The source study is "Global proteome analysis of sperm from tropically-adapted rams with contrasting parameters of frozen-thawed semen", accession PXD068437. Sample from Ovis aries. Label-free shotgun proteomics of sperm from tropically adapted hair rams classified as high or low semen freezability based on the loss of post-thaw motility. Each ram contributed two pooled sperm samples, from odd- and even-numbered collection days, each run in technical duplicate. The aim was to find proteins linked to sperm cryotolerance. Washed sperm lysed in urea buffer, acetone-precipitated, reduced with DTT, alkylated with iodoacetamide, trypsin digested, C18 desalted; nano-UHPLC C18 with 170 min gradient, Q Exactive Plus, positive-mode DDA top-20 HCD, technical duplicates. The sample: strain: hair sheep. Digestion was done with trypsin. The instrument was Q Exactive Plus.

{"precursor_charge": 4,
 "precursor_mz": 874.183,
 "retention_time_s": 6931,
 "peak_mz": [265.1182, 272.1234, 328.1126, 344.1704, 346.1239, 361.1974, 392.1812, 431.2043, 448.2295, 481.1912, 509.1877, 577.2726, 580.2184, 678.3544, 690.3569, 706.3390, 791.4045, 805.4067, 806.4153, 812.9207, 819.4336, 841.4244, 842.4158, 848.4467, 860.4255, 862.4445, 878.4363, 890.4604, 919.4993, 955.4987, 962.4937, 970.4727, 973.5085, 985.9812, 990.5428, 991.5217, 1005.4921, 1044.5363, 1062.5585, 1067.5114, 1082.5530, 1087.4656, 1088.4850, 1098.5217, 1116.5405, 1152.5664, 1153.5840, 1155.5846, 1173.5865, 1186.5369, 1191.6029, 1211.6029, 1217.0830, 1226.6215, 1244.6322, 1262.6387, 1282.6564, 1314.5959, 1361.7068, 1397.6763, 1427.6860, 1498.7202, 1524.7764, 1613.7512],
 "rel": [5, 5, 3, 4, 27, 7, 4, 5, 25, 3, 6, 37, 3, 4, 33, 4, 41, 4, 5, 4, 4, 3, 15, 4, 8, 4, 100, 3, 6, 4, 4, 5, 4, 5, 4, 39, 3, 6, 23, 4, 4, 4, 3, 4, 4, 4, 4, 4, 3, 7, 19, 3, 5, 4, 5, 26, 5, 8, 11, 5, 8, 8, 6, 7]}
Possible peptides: {"SEEYAEQLHVQLADKDLYVAEALSTLESWR": "very strong, 99%"}
Modifications: none; Share of listed intensity explained: 79%; From protein: Outer dense fiber of sperm tails 2 (ODF2, A0AC11E7G9); Organism: Ovis aries
Fragment matches:
ion	m/z
int AEA	272.1234
b3-H2O	328.1126
y2-NH3	344.1704
b3	346.1239
y2	361.1974
int DLY	392.1812
y3-NH3	431.2043
y3	448.2295
a4	481.1912
b4	509.1877
y4	577.2726
b5	580.2184
y5	690.3569
y6	791.4045
y14^2	819.4336
y7-H2O	860.4255
y7	878.4363
y8-H2O	973.5085
y8	991.5217
y9-H2O	1044.5363
y9	1062.5585
b9	1087.4656
b19^2	1116.5405
y10-H2O	1173.5865
b10	1186.5369
y10	1191.6029
y11-H2O	1244.6322
y11	1262.6387
b11	1314.5959
y12	1361.7068
b12	1427.6860
b13	1498.7202
y13	1524.7764
b14	1613.7512